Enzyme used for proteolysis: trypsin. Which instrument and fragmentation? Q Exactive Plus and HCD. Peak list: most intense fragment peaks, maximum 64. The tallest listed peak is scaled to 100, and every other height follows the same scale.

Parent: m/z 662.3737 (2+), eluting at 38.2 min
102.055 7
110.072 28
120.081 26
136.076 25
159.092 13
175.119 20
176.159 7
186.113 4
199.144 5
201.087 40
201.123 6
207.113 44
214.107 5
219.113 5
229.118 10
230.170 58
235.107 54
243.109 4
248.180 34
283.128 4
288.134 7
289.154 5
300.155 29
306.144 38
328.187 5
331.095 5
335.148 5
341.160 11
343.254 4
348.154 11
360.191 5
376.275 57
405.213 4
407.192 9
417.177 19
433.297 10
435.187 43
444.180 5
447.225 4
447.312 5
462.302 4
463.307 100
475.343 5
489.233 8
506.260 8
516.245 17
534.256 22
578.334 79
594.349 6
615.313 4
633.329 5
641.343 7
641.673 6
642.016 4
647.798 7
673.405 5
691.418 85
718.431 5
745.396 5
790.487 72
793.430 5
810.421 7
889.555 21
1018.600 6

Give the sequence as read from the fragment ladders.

Precursor neutral mass is 1322.733 Da (m/z 662.3737, charge state 2+).

Reading from the C-terminal end, the y series starts at water plus a proton (19.018):
y1 376.275: +357.257 = K(+229.16)
y2 463.307: +87.032 = S
y3 578.334: +115.027 = D
y4 691.418: +113.084 = L/I
y5 790.487: +99.069 = V
y6 889.555: +99.068 = V
y7 1018.600: +129.045 = E
Whole peptide (MH+) minus the last y ion: 305.14 = a gap, not read here

The b series goes from the N-terminus, and its starting value is a proton (1.007):
b2 235.107: +234.100 = a gap that fits A + Y, or F + S, or H + P (order open)
b3 306.144: +71.037 = A
b4 435.187: +129.043 = E
b5 534.256: +99.069 = V
b6 633.329: +99.073 = V

What the steps support is [234.100 Da]AEVVLDSK(+229.16); they leave the rest open. Read L as L or I.

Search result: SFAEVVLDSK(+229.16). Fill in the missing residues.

The gap of 234.100 is SF, calculated 234.100.
Peptide mass: 1322.728 Da (calculated).

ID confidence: near certain
Ions assigned:
imm E 102.06
imm F 120.08
VV internal 199.14
AE internal 201.09
EV-CO internal 201.12
a2 207.11
FA internal 219.11
EV internal 229.12
whole tag 230.17
b2 235.11
b3-H2O 288.13
AEV internal 300.16
b3 306.14
EVV internal 328.19
FAE internal 348.15
y1 376.28
a4 407.19
b4-H2O 417.18
b4 435.19
FAEV internal 447.23
y2 463.31
a5 506.26
b5-H2O 516.25
b5 534.26
y3 578.33
b6-H2O 615.31
b6 633.33
y4-H2O 673.41
y4 691.42
y5 790.49
y6 889.56
y7 1018.60